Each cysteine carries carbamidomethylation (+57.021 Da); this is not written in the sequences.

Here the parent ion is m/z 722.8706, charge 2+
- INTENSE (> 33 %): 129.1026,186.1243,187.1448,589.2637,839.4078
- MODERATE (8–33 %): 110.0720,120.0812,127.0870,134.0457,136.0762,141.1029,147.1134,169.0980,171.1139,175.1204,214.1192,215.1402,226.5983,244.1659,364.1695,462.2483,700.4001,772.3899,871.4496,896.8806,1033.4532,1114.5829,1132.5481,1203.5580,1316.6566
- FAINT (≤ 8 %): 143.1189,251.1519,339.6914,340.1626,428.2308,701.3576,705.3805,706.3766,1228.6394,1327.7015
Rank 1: KLAVEDEIENER
P(correct): 90%
Other contenders: none
Mods: none | Chemical formula: C60H101N17O24 | Calculated monoisotopic mass: 1443.7205 Da | Precursor mass error: +4.2 ppm | Cleavages seen: 4 of 11
Fragment annotation: 1203.5580: y10; 175.1204: y1; 1033.4532: y8; 1316.6566: y11

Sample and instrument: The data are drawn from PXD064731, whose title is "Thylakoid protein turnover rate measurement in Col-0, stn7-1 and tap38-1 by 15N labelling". The sample comes from Arabidopsis thaliana. Recorded for this sample: strain: Col-0; genotype: wild type; treatment: 15N metabolic labelling. The digestion used trypsin. For these measurements the instrument was Orbitrap Exploris 240 and fragmentation was done by HCD.